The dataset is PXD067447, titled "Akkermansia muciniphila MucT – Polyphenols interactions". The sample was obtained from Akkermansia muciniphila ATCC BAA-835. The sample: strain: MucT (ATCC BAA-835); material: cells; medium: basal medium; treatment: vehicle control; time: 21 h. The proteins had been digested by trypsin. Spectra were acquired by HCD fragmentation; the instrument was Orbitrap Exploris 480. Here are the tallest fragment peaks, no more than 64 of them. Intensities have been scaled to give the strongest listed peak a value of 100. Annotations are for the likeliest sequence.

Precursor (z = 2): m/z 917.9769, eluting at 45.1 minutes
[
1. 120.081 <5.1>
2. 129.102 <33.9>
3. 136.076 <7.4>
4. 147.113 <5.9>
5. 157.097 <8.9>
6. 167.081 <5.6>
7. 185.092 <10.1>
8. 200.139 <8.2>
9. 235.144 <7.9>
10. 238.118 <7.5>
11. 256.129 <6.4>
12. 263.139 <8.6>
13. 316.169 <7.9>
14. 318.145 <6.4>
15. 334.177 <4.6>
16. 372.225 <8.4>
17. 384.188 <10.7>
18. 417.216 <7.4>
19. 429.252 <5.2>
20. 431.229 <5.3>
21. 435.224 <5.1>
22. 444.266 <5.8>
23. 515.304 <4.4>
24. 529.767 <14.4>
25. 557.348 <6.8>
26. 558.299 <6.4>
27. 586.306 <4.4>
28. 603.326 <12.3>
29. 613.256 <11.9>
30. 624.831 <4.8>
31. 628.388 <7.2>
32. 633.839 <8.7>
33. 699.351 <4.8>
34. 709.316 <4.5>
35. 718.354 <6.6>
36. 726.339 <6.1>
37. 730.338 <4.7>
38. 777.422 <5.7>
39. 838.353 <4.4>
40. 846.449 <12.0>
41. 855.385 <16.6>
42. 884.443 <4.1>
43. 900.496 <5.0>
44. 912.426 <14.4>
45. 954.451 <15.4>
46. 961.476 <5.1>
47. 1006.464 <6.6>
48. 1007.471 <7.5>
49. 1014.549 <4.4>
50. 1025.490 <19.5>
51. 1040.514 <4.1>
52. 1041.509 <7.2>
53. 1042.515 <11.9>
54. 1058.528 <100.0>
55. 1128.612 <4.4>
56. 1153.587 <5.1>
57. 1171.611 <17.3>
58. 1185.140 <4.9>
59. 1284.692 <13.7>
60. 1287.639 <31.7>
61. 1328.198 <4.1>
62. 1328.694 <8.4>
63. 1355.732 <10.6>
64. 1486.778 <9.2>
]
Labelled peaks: {"147.113": "y1", "372.225": "y3", "558.299": "y4", "1006.464": "y8", "1287.639": "y11", "263.139": "b2", "334.177": "b3", "435.224": "b4", "129.102": "y1-H2O", "316.169": "b3-H2O", "417.216": "b4-H2O", "235.144": "a2", "120.081": "F immonium", "136.076": "Y immonium", "1007.471": "y8 isotope"}
Rank 1: VYATLPAIFGEDWPQK
Confidence: firm, 99%
Could also be: -
Modified residues: none
Elemental formula: C88H127N19O24
Calculated monoisotopic mass: 1833.9301 Da
Precursor error: +5.0 ppm
Cleavages seen: 8 of 15
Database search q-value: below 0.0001
Species: Akkermansia muciniphila